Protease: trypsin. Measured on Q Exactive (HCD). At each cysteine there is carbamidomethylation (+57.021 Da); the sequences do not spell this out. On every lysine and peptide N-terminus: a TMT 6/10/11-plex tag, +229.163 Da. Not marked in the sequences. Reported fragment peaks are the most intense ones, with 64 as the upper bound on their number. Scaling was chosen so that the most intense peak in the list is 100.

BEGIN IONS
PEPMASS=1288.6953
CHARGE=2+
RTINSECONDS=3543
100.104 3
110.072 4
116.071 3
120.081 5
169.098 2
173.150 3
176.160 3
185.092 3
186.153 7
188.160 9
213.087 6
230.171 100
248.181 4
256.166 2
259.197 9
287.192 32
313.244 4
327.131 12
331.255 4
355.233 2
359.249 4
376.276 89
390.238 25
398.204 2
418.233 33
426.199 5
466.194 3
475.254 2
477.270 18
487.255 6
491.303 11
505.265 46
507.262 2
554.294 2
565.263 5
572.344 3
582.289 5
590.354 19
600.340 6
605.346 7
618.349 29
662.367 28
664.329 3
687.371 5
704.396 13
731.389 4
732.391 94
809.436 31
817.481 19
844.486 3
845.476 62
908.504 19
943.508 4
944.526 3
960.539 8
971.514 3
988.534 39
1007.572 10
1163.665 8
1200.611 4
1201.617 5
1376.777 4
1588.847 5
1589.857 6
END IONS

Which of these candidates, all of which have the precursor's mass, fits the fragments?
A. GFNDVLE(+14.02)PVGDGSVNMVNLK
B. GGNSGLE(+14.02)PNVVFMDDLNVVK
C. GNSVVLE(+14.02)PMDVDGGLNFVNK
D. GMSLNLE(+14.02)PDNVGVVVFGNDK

(D)
How many b and y ions does each candidate match? 3 for A, 2 for B, 2 for C and 18 for D.

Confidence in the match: probable
Ion assignments:
imm. F: 120.081
int PD-CO: 185.092
int PD: 213.087
tag ion: 230.171
int VGV: 256.166
a1: 259.197
b1: 287.192
int PDN: 327.131
int VGVV: 355.233
y1-NH3: 359.249
y1: 376.276
a2: 390.238
b2: 418.233
int PDNV: 426.199
a3: 477.270
b3-H2O: 487.255
y2: 491.303
b3: 505.265
int PDNVGV: 582.289
a4: 590.354
b4-H2O: 600.340
y3: 605.346
b4: 618.349
y4: 662.367
a5: 704.396
b5: 732.391
y5: 809.436
a6: 817.481
b6: 845.476
y6: 908.504
a7: 960.539
b7-NH3: 971.514
b7: 988.534
y7: 1007.572
y9: 1163.665
b9: 1200.611
b9 M+1: 1201.617
y11: 1376.777
y13: 1588.847
y13 M+1: 1589.857